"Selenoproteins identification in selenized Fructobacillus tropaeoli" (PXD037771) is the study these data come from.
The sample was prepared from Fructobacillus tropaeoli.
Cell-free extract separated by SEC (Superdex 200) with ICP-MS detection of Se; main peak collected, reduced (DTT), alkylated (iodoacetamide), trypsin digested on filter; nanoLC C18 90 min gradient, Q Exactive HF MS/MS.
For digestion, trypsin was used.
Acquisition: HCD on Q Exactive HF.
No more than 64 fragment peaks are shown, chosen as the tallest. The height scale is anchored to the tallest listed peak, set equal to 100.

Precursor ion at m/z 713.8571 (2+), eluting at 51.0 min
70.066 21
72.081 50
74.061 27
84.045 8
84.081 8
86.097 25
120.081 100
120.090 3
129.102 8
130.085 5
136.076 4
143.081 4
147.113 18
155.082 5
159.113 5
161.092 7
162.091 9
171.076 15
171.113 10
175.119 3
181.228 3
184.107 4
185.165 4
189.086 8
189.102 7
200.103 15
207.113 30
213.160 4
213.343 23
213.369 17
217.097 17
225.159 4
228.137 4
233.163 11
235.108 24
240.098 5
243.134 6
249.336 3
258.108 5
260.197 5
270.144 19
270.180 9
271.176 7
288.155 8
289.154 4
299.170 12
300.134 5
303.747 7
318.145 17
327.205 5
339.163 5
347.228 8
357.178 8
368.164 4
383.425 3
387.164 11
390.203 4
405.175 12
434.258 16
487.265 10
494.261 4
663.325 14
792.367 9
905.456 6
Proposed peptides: {"FSTSVLENDSSLK": "99%"}
Formula: C61H99N15O24 | Bond coverage: 8 of 12 | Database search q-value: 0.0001 | Protein's organism: Fructobacillus tropaeoli | Neutral mass: 1425.700 Da | Order not shown by the fragments: F1-S2, T3-V5, N8-D9
Ions assigned:
y1	147.113
y2	260.197
y3	347.228
y4	434.258
y6	663.325
y7	792.367
y8	905.456
b2	235.108
y1-H2O	129.102
y1-NH3	130.085
y9-NH3++	494.261
b2-H2O	217.097
b3-H2O	318.145
b4-H2O	405.175
a2	207.113
int ST-CO	161.092
int ST-H2O	171.076
int VL-CO	185.165
int ST	189.086
int VL	213.160
int LE	243.134
int TSV-H2O	270.144
int TSV	288.155
int LEN-H2O	339.163
int LEN	357.178
V immonium	72.081
T immonium	74.061
E-H2O immonium	84.045
K-NH3 immonium	84.081
L/I immonium	86.097
F immonium	120.081